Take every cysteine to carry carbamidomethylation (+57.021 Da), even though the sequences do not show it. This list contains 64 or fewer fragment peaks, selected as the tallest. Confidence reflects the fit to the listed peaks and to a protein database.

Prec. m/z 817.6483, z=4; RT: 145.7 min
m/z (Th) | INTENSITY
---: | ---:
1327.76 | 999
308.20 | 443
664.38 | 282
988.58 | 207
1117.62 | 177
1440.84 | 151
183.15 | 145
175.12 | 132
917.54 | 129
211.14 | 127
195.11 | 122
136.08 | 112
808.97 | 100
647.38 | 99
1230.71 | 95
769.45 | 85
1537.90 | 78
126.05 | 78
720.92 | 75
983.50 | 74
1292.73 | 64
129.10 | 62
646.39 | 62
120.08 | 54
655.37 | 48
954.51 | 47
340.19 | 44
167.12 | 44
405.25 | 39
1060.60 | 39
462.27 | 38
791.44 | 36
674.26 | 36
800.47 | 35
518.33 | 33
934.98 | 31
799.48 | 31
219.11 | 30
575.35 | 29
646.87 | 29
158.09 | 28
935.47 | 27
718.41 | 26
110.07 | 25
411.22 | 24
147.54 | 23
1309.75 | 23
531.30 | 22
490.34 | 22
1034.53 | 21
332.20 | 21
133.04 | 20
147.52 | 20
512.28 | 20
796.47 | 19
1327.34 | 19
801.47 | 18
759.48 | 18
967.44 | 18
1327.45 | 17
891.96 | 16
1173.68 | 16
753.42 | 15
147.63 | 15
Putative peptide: FALLM[Oxidation]TNCYATPSSN[Deamidated]ATDPLKYFIIQDR - 0.80
Measured neutral mass: 3266.564 Da
Marked peaks: immonium F = 120.08, immonium C(cam) = 133.04, immonium Y = 136.08, y(1)-NH3 = 158.09, y(1) = 175.12, b(2) = 219.11, b(3) = 332.20, y(4) = 531.30, y(10)++ = 646.87, y(6) = 791.44, y(16)++ = 934.98, y(7) = 954.51, b(8) = 967.44, y(17)++ = 983.50, y(10) = 1292.73

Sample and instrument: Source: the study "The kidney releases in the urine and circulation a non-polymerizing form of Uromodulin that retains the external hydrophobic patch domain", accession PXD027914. Sample: Homo sapiens. Experimental condition: material: urine; method: Orbitrap Exploris 480, FAIMS 3 compensation voltages, 180 min gradient. Cleaved with trypsin. The peptide ions were fragmented by HCD.